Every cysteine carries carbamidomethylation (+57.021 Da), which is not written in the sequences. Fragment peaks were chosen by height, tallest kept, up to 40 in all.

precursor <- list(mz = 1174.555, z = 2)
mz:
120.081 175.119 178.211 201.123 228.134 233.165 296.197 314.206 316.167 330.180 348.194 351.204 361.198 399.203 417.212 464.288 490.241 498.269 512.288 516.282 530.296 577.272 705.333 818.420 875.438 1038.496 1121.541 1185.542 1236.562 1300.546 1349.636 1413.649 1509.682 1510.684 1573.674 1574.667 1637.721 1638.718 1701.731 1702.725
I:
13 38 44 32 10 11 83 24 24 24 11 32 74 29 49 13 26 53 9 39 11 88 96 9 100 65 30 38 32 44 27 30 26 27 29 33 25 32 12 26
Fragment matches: 175.119: y(1); 361.198: y(2); 490.241: y(3); 577.272: y(4); 705.333: y(5); 818.420: y(6); 875.438: y(7); 1038.496: y(8); 1185.542: y(9); 1300.546: y(10); 1413.649: y(11); 1573.674: y(12); 1701.731: y(13); 201.123: b(2); 314.206: b(3); 1121.541: y(9)-CH4SO; 1236.562: y(10)-CH4SO; 1349.636: y(11)-CH4SO; 1509.682: y(12)-CH4SO; 1637.721: y(13)-CH4SO; 296.197: b(3)-H2O; 530.296: b(5)-H2O; 228.134: int VQ; 330.180: int SIF-H2O; 348.194: int SIF; 120.081: immonium F; 1510.684: y(12)-CH4SO+i; 1574.667: y(12)+i; 1638.718: y(13)-CH4SO+i
Peptide candidates: {"ISIFSVQCLDM(ox)YGIQSEWR": "99%"}
Modified residues: oxidation on M11
Formula: C104H158N26O32S2
Theoretical neutral mass: 2347.0977 Da
Matched intensity: 77%
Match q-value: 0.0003
Neutral mass: 2347.095 Da
Stretches of unproven order: I1-S2, F4-V6

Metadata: The sample: run type: standard; material: synthetic tryptic peptide pool. Recorded with HCD fragmentation (instrument: Orbitrap Fusion ETD). Sample: chemically synthesised peptides.